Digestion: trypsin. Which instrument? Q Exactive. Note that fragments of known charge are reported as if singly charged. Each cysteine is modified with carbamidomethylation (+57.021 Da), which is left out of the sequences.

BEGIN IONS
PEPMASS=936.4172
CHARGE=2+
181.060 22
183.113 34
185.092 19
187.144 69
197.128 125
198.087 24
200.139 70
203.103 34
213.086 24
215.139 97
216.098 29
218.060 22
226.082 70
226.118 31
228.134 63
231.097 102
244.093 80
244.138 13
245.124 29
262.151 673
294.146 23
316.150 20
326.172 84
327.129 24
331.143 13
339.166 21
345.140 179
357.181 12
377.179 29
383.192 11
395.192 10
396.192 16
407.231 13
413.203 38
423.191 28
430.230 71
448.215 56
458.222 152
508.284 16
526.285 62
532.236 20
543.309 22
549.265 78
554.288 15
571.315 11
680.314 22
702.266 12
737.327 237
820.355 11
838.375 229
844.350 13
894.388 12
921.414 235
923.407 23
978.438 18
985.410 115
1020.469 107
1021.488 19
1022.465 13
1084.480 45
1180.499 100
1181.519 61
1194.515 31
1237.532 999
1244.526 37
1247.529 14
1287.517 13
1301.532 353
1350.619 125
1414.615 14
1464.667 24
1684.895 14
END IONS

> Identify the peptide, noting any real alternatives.
ITENIGCVM[+15.9949]TGMTADSR, 99%

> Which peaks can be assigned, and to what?
y12-CH4SO 1237.532
y2 262.151
y12 1301.532
y7 737.327
y9-CH4SO 921.414
y8 838.375
internal TEN 345.140
b4 458.222
b2-H2O 197.128
y13-CH4SO 1350.619
y9 985.410
internal TE 231.097
b2 215.139
b3-H2O 326.172
internal EN 244.093
y5 549.265
a4 430.230
internal NI-CO 200.139
internal EN-H2O 226.082
a2 187.144
internal NI 228.134
y4 448.215
y10 1084.480
internal TE-CO 203.103
y2-NH3 245.124
y3 377.179
internal EN-CO 216.098
y14-CH4SO 1464.667
internal TE-H2O 213.086
internal TEN-H2O 327.129
internal GC 218.060
internal ENI-H2O 339.166
y5-NH3 532.236
b5-NH3 554.288
y13 1414.615
internal IGC 331.143
y2-H2O 244.138
internal ENI 357.181
b5 571.315

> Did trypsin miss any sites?
No.

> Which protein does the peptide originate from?
Proteasome subunit alpha type-6 (PSMA6, P60900), residues 72 to 88.

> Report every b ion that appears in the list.
b2, b4 and b5.

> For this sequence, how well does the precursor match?
Since the calculated m/z is 936.4184, the error works out to -1.3 ppm.